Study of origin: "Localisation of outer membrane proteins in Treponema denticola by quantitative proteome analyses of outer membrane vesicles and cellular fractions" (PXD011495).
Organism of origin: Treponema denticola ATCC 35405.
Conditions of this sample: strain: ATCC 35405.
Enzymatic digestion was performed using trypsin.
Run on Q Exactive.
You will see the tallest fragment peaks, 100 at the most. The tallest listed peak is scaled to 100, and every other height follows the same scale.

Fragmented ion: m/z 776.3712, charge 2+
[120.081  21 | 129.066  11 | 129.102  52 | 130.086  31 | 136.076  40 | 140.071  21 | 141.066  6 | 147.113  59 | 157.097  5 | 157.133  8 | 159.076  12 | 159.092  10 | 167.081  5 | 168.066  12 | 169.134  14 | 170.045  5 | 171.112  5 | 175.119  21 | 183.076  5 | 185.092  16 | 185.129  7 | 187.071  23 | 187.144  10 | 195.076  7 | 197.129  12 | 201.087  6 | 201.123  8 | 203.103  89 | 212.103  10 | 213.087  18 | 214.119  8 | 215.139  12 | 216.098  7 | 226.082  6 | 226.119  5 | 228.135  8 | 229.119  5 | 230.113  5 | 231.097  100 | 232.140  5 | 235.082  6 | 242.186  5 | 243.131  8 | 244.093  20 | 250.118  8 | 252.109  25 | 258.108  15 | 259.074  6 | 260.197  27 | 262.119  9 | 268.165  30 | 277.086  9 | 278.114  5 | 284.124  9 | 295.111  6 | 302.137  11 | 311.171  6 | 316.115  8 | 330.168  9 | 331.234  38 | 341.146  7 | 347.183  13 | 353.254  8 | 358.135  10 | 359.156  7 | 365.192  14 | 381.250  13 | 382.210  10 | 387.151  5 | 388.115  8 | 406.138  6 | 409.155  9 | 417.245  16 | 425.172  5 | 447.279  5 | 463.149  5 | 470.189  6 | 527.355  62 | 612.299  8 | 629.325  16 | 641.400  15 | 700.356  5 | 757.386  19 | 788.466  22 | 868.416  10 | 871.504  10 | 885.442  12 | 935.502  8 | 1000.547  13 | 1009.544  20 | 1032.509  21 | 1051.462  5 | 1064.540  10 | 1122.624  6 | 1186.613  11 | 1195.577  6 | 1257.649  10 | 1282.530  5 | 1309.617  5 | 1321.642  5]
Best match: TEAGEEM[Oxidation]FNPVAIK
Confidence: 0.99
Also possible: none
Modifications: oxidation on M7; Chemical formula: C67H106N16O24S; Calculated monoisotopic mass: 1550.7287 Da; Intensity explained: 53%; Bonds covered: 11 of 13; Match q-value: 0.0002; Taxon: Treponema denticola
Fragment ions: immonium F 120.081; y1-H2O 129.102; y1-NH3 130.086; y1 147.113; a2 203.103; b2-H2O 213.087; b2 231.097; y2-H2O 242.186; int. EAG 258.108; y2 260.197; int. PVA 268.165; b3-H2O 284.124; b3 302.137; int. NPV 311.171; int. GEE 316.115; y3 331.234; b4-H2O 341.146; b4 359.156; int. PVAI 381.250; int. NPVA 382.210; int. EAGE 387.151; int. M[Oxidation]FN 409.155; int. GEEM[Oxidation] 463.149; b5-H2O 470.189; y5 527.355; y6 641.400; y7 788.466; y8-CH4SO 871.504; y8 935.502; y9-CH4SO 1000.547; y9 1064.540; y11-CH4SO 1186.613; y12-CH4SO 1257.649; y12 1321.642